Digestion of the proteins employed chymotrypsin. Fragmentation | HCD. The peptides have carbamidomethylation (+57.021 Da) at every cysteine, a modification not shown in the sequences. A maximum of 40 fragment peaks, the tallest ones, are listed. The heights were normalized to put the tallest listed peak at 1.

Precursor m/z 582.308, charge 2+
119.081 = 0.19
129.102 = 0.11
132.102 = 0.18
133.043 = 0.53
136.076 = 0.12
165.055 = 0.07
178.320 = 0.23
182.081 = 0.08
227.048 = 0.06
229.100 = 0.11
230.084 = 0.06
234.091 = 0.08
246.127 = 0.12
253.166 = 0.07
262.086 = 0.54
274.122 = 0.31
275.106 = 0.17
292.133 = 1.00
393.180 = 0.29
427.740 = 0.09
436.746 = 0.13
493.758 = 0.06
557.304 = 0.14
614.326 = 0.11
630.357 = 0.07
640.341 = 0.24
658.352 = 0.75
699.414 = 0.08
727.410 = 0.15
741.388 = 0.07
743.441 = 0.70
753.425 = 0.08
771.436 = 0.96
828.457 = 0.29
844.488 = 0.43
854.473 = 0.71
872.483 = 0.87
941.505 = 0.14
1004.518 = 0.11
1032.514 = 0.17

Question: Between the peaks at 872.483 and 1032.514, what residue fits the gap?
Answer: The two peaks differ by 160.031; this matches cysteine (C) with carbamidomethylation, residue mass 160.031.

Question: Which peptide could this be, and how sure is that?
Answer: LRESATITCL
Assignment confidence: 0.98
Other contenders: none

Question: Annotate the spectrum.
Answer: y1 132.10 | y2 292.13 | y3 393.18 | b5 557.30 | b6 658.35 | b7 771.44 | b8 872.48 | b8^2 436.75 | b9 1032.51 | y2-H2O 274.12 | b2-NH3 253.17 | b6-H2O 640.34 | b7-H2O 753.43 | b8-H2O 854.47 | b8-H2O^2 427.74 | a6 630.36 | a7 743.44 | a8 844.49 | a9 1004.52 | int(TC-CO) 234.09 | int(TC) 262.09 | imm C(cam) 133.04

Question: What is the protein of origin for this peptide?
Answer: Immunoglobulin heavy constant mu (IGHM, P01871), residues 343 to 352 (shared; other genes: 1).

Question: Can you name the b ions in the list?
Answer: b5, b6, b7, b8 and b9.